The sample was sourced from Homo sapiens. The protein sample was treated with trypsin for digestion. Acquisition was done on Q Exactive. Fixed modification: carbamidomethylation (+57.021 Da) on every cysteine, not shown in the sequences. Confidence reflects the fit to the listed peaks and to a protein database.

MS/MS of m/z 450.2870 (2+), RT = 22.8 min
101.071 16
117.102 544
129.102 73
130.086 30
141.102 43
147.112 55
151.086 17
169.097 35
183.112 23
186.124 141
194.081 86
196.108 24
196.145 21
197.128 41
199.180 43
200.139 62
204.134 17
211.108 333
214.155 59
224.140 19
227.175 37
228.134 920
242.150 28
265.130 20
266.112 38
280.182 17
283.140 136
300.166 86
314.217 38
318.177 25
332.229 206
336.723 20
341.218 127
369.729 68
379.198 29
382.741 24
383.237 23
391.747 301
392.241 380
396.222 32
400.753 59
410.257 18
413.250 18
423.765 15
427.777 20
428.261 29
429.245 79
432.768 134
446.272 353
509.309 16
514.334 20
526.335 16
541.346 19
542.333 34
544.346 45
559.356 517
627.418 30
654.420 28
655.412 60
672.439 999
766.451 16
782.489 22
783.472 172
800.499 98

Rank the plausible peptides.
VQLIKNGK [very high]

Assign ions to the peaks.
| m/z | ion |
|---|---|
| 672.439 | y6 |
| 228.134 | b2 |
| 559.356 | y5 |
| 392.241 | y7-NH3^2 |
| 446.272 | y4 |
| 211.108 | b2-NH3 |
| 783.472 | y7-NH3 |
| 186.124 | y2-H2O |
| 341.218 | b3 |
| 800.499 | y7 |
| 300.166 | y3-H2O |
| 429.245 | y4-NH3 |
| 129.102 | y1-H2O |
| 200.139 | a2 |
| 655.412 | y6-NH3 |
| 400.753 | y7^2 |
| 214.155 | QL-CO internal |
| 147.112 | y1 |
| 199.180 | LI-CO internal |
| 227.175 | LI internal |
| 542.333 | y5-NH3 |
| 130.086 | y1-NH3 |
| 428.261 | y4-H2O |
| 242.150 | QL internal |
| 318.177 | y3 |
| 336.723 | y6^2 |
| 413.250 | IKNG internal |
| 280.182 | y5^2 |
| 204.134 | y2 |
| 101.071 | imm Q |

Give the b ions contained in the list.
b2 and b3.

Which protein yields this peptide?
Small ribosomal subunit protein uS12 (RPS23, P62266), residues 72 to 79.

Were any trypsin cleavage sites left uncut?
1: after K5.

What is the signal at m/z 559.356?
The identity of the m/z 559.356 peak is y5: the last 5 residues (IKNGK), charge 1+.